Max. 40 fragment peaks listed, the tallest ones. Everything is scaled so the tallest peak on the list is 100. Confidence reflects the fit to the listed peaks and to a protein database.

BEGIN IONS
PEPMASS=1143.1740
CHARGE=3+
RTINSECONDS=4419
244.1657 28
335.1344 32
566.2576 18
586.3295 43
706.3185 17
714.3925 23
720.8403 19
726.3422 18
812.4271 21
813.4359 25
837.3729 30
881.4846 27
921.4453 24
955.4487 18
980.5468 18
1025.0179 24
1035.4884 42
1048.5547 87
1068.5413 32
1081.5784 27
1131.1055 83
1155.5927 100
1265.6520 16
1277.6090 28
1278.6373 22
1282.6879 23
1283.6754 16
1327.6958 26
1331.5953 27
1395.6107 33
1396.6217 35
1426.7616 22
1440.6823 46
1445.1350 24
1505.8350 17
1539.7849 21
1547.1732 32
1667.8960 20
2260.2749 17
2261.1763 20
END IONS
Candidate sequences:
* NGYGFVEFEDSRDADDAVYELNSKELCGER (0.90)
PTMs: none
Mass error: +1.6 ppm
Matched intensity: 25%
From protein: Serine/arginine-rich splicing factor 6 (Srsf6, Q3TWW8)
Measured neutral mass: 3426.500 Da
Matched peaks: y6 706.3185 | y8 921.4453 | y9 1035.4884 | y11 1277.6090 | y12 1440.6823 | y12^2+ 720.8403 | y24^2+ 1395.6107 | y25^2+ 1445.1350 | y27^2+ 1547.1732 | b3 335.1344

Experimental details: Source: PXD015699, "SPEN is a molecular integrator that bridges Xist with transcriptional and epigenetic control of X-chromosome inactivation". Species of origin: Mus musculus. Sample details: material: nuclear extract; extract: GFP-trap immunoprecipitate. Digestion protease: trypsin. Precursors were fragmented using HCD; instrument: Q Exactive HF-X.